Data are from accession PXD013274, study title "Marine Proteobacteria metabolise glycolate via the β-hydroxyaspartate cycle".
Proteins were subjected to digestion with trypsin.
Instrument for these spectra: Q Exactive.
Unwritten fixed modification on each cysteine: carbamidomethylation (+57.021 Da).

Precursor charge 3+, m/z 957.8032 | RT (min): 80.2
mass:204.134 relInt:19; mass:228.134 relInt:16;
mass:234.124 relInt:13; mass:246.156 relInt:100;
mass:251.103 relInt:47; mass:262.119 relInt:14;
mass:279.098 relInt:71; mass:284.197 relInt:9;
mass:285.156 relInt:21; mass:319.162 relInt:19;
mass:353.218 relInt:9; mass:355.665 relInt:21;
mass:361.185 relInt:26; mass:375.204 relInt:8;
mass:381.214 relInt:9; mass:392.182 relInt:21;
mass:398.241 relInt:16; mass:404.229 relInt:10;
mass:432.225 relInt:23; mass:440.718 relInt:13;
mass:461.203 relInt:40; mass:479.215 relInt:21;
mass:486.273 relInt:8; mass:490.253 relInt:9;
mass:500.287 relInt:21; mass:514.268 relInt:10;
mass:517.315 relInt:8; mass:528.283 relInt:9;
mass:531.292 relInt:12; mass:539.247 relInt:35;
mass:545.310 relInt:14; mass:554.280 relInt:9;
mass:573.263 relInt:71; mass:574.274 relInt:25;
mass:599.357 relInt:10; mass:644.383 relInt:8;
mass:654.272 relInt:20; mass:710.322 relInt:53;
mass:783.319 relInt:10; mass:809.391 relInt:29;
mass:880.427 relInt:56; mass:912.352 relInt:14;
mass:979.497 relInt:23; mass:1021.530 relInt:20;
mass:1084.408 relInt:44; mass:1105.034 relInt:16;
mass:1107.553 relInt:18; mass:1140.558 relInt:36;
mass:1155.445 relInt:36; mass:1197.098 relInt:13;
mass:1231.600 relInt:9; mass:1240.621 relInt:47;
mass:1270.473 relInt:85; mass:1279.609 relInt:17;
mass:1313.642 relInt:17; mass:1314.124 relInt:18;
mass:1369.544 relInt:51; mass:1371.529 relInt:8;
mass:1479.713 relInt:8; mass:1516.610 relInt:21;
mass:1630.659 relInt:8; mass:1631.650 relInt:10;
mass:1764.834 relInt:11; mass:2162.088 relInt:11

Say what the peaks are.
246.156 (y2) | 573.263 (y5) | 279.098 (b2) | 880.427 (y8) | 710.322 (y6) | 251.103 (a2) | 1240.621 (y24²⁺) | 461.203 (b4-H2O) | 1140.558 (y22²⁺) | 809.391 (y7) | 361.185 (y3) | 979.497 (y9) | 392.182 (b3) | 355.665 (y6²⁺) | 479.215 (b4) | 1021.530 (b9) | 1107.553 (y11) | 1279.609 (y13) | 228.134 (internal-GAV) | 1105.034 (y21²⁺) | 1197.098 (y23²⁺) | 440.718 (y8²⁺) | 1764.834 (b16) | 2162.088 (b21) | 554.280 (y11²⁺) | 490.253 (y9²⁺) | 1231.600 (y24-H2O²⁺) | 1479.713 (b13)

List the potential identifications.
DYISIATTRPETMLGDGAVAVHPDDAR (99%)
Likely interfering peptide: IGLNFVDAGDEEDGYDGK (2+), giving 204.134 (y2) | 284.197 (b3) | 319.162 (y3) | 398.241 (b4) | 539.247 (y5) | 545.310 (b5) | 654.272 (y6) | 783.319 (y7) | 1084.408 (y10) | 1155.445 (y11) | 1270.473 (y12) | 1369.544 (y13) | 1516.610 (y14) | 1630.659 (y15)